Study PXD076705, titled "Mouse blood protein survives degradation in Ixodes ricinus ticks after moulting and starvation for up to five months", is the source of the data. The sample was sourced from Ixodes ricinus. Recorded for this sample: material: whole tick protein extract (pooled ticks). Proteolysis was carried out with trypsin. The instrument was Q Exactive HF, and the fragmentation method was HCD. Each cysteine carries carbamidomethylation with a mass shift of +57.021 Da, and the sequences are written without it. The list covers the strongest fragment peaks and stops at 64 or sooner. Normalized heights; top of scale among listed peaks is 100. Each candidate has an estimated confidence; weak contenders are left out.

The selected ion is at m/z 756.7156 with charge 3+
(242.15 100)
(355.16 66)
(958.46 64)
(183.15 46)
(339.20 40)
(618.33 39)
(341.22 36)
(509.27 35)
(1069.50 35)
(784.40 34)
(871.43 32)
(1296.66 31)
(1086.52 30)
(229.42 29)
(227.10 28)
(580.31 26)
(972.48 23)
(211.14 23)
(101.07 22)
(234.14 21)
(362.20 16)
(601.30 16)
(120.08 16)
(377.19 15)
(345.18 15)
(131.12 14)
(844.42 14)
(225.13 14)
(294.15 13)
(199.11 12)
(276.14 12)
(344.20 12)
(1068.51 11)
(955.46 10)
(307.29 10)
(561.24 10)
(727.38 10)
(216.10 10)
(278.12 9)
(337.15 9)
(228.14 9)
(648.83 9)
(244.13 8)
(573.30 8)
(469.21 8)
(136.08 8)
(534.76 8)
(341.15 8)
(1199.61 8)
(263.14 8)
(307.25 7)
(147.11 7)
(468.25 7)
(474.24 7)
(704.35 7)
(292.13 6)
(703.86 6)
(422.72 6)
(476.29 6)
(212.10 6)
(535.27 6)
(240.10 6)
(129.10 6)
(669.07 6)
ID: IQVYNPEQPLQSSGFAFQSK
P(correct): 0.50
Close rivals: LQVYNPEQPLQSSGFAFQSK - 0.50
Measured neutral mass: 2267.125 Da
Labelled peaks for the first candidate: 101.07 -> Q immonium, 120.08 -> F immonium, 129.10 -> y1-H2O+, 136.08 -> Y immonium, 147.11 -> y1+, 183.15 -> PL-CO internal, 199.11 -> PE-CO internal, 211.14 -> PL internal, 212.10 -> NP internal, 216.10 -> QS internal, 225.13 -> b2-NH3+, 227.10 -> PE internal, 228.14 -> QV internal, 234.14 -> y2+, 242.15 -> b2+, 263.14 -> VY internal, 276.14 -> FQ internal, 278.12 -> YN internal, 292.13 -> SGF internal, 337.15 -> PEQ-H2O internal, 339.20 -> QPL internal, 341.22 -> b3+, 344.20 -> y3-H2O+, 345.18 -> y3-NH3+, 355.16 -> PEQ internal, 362.20 -> y3+, 469.21 -> NPEQ internal, 474.24 -> VYNP internal, 509.27 -> y4+, 534.76 -> y10-H2O++, 580.31 -> y5+, 601.30 -> b5-NH3+, 618.33 -> b5+, 648.83 -> y12++, 703.86 -> y13-H2O++, 704.35 -> y13-NH3++, 727.38 -> y6+, 784.40 -> y7+, 844.42 -> b7+, 871.43 -> y8+, 955.46 -> b8-NH3+, 958.46 -> y9+, 972.48 -> b8+, 1068.51 -> y10-H2O+, 1069.50 -> y10-NH3+, 1086.52 -> y10+, 1199.61 -> y11+, 1296.66 -> y12+